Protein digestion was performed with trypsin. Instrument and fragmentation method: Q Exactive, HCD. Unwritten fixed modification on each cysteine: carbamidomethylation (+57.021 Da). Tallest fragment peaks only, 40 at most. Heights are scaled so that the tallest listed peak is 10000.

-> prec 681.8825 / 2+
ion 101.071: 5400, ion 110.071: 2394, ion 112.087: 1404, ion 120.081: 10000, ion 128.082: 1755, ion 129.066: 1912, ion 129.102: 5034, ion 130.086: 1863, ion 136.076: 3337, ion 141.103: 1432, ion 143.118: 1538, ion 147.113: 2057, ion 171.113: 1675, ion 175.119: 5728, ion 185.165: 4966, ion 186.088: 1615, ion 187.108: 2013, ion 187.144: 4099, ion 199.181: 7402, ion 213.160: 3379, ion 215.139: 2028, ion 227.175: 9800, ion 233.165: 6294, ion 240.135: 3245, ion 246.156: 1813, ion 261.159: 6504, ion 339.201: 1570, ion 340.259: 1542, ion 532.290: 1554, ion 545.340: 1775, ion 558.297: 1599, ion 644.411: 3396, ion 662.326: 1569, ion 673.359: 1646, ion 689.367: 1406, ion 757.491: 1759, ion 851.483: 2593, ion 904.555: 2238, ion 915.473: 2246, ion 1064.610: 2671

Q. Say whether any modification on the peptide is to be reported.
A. Nope.

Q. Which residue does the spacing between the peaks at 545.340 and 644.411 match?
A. A gap of 99.071 fits valine (V), residue mass 99.068.

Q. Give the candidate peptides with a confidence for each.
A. LGQCFLVVVATR (confidence 0.99)

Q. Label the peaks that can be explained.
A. immonium Q at 101.071, immonium R-17 at 112.087, immonium F at 120.081, a2 at 143.118, b2 at 171.113, y1 at 175.119, y5 at 545.340, y6 at 644.411, parent-17^2+ at 673.359, y7 at 757.491, y8 at 904.555

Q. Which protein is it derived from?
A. Putative hemoglobin alpha (B5G3P8), residues 102 to 113; number of other genes with the same peptide: 1.

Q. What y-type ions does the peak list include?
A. y1, y5, y6, y7 and y8.